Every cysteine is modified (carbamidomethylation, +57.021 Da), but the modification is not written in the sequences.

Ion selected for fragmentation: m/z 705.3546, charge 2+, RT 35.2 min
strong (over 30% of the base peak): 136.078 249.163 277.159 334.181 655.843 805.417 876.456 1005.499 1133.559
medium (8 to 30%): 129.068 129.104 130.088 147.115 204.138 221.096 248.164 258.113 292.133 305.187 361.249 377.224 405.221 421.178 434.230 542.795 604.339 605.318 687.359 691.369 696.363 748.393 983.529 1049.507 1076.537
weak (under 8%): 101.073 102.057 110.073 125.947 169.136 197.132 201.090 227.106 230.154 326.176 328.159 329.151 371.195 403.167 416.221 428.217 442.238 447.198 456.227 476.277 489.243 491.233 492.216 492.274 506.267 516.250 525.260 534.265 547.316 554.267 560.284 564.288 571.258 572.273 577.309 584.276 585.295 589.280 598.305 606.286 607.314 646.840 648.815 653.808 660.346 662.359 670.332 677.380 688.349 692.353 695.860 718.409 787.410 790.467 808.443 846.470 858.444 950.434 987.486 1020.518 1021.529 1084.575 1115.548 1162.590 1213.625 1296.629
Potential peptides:
1. LYGAEAGGSGIETGK (confidence 0.90)
Modifications: none | Elemental formula: C60H96N16O23 | Mass error: +8.0 ppm | Explained intensity: 68% | Bonds covered: 14 of 14 | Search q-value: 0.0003
Fragment assignments: 147.115 is y1, 204.138 is y2, 305.187 is y3, 434.230 is y4, 547.316 is y5, 604.339 is y6, 691.369 is y7, 748.393 is y8, 805.417 is y9, 876.456 is y10, 1005.499 is y11, 1076.537 is y12, 1133.559 is y13, 1296.629 is y14, 648.815 is y14 2+, 277.159 is b2, 334.181 is b3, 405.221 is b4, 534.265 is b5, 129.104 is y1-H2O, 130.088 is y1-NH3, 416.221 is y4-H2O, 787.410 is y9-H2O, 858.444 is y10-H2O, 987.486 is y11-H2O, 1115.548 is y13-H2O, 516.250 is b5-H2O, 249.163 is a2, 377.224 is a4, 506.267 is a5, 101.073 is int GA-CO, 129.068 is int GA, 201.090 is int AE, 221.096 is int YG, 258.113 is int GAE, 292.133 is int YGA, 329.151 is int GAEA, 421.178 is int YGAE, 102.057 is imm(E), 136.078 is imm(Y)
Probable co-eluting peptide: VPETHQIEDITK/2 at m/z 705.38, with 197.132 is b2, 248.164 is y2, 326.176 is b3, 361.249 is y3, 476.277 is y4, 564.288 is b5, 718.409 is y6, 846.470 is y7, 983.529 is y8, 1049.507 is b9, 1084.575 is y9, 1162.590 is b10, 1213.625 is y10

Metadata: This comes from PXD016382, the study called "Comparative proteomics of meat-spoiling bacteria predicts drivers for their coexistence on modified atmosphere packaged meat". Experimental condition: material: bacterial cells; medium: meat simulation medium; time: exponential growth phase. For digestion, trypsin was used. The instrument in this experiment was Q Exactive HF-X; ions were fragmented by HCD.